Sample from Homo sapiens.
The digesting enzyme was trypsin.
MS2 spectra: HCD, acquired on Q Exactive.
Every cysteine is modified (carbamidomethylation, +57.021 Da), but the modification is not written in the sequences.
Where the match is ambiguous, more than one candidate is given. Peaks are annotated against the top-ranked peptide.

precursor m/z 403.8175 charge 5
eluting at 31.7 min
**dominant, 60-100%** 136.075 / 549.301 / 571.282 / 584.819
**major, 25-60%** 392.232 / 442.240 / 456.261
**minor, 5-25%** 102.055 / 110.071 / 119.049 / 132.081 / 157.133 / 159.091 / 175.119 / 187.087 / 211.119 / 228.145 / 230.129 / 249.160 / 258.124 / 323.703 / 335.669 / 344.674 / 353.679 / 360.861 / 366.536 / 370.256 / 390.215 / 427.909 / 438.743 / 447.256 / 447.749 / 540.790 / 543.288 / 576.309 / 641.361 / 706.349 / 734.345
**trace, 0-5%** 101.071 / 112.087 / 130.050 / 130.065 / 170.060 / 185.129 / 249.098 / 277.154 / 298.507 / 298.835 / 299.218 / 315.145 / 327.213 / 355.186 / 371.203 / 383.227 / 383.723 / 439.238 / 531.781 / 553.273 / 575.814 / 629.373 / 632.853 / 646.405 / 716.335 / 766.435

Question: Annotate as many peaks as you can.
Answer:
mz,ion
136.075,imm Y
584.819,y9^2
549.301,y8^2
571.282,b5
442.240,b4
456.261,y7^2
392.232,y6^2
734.345,b6
211.119,b2-NH3
447.749,y7-NH3^2
159.091,imm W
390.215,y9^3
249.160,internal YL-CO
175.119,y1
543.288,a5
641.361,y10^2
157.133,internal LA-CO
228.145,b2
366.536,y8^3
447.256,y7-H2O^2
230.129,internal AW-CO
102.055,imm E
258.124,internal AW
110.071,imm H
706.349,a6
576.309,y9-NH3^2
427.909,y10^3
323.703,y5^2
540.790,y8-NH3^2
185.129,internal LA
327.213,b3
383.227,y6-H2O^2
629.373,y5-NH3
371.203,internal RVD
575.814,y9-H2O^2
299.218,a3
112.087,imm R-NH3
766.435,y6-NH3
101.071,imm Q
277.154,internal YL
632.853,y10-NH3^2
716.335,b6-H2O
315.145,internal WQ
383.723,y6-NH3^2
553.273,b5-H2O

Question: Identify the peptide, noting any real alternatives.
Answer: ARVDEYLAWQHTTLRR
Estimated confidence: 0.99
Other possibilities: none in contention

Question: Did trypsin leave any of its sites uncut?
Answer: n = 2; after R2 and R15.

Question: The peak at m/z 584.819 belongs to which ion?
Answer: The signal at m/z 584.819 corresponds to y9^2, namely the last 9 residues (AWQHTTLRR), charge 2+.

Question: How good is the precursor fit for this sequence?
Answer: The expected m/z is 403.8172, making the error +0.7 ppm.

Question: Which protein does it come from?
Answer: Glutathione S-transferase theta-1 (GSTT1, P30711), residues 93 to 108.